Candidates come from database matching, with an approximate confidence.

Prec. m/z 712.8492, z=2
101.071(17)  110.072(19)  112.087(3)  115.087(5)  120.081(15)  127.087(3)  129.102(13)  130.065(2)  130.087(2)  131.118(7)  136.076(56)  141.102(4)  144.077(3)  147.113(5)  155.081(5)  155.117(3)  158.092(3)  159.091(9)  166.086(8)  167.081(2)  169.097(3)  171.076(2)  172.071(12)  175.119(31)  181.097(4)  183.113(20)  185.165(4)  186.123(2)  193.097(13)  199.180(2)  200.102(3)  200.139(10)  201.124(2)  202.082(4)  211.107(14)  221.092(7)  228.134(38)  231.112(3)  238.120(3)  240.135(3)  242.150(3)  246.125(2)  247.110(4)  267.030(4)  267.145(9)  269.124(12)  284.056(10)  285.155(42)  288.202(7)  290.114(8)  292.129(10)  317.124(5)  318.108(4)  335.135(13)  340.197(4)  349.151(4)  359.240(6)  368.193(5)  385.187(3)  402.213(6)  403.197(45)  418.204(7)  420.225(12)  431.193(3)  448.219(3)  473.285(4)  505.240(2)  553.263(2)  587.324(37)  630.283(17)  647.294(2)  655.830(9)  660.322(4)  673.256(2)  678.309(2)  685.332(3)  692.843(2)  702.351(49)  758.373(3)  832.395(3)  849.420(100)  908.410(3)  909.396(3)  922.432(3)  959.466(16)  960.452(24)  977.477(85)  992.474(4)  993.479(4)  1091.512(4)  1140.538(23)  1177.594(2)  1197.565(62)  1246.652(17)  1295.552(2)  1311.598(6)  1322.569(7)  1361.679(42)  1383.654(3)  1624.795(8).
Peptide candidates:
- LNGYQFDNNALR 0.99
Precursor error: -0.4 ppm; Protein: Insulin-like growth factor 2 mRNA-binding protein 1 (igf2bp1, Q08CK7); Location: 139-150; Order not shown by the fragments: none
Ions assigned:
| m/z | ion |
|---|---|
| 175.119 | y(1)+ |
| 288.202 | y(2)+ |
| 359.240 | y(3)+ |
| 473.285 | y(4)+ |
| 587.324 | y(5)+ |
| 702.351 | y(6)+ |
| 849.420 | y(7)+ |
| 977.477 | y(8)+ |
| 1140.538 | y(9)+ |
| 1197.565 | y(10)+ |
| 1311.598 | y(11)+ |
| 228.134 | b(2)+ |
| 285.155 | b(3)+ |
| 448.219 | b(4)+ |
| 158.092 | y(1)-NH3+ |
| 685.332 | y(6)-NH3+ |
| 832.395 | y(7)-NH3+ |
| 959.466 | y(8)-H2O+ |
| 960.452 | y(8)-NH3+ |
| 647.294 | y(11)-H2O++ |
| 211.107 | b(2)-NH3+ |
| 267.145 | b(3)-H2O+ |
| 431.193 | b(4)-NH3+ |
| 200.139 | a(2)+ |
| 420.225 | a(4)+ |
| 144.077 | internal NG-CO |
| 172.071 | internal NG |
| 193.097 | internal GY-CO |
| 221.092 | internal GY |
| 292.129 | internal YQ |
| 335.135 | internal NGY |
| 349.151 | internal GYQ |
| 101.071 | immonium Q |
| 112.087 | immonium R-NH3 |
| 120.081 | immonium F |
| 136.076 | immonium Y |

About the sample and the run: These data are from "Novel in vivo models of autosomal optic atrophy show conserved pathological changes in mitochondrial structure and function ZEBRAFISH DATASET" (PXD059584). The material is from Danio rerio. Conditions of this sample: material: larval heads. Protease for the digest: trypsin. MS/MS acquired on Q Exactive. Where isotope peaks gave a fragment's charge, it was converted to its singly charged m/z.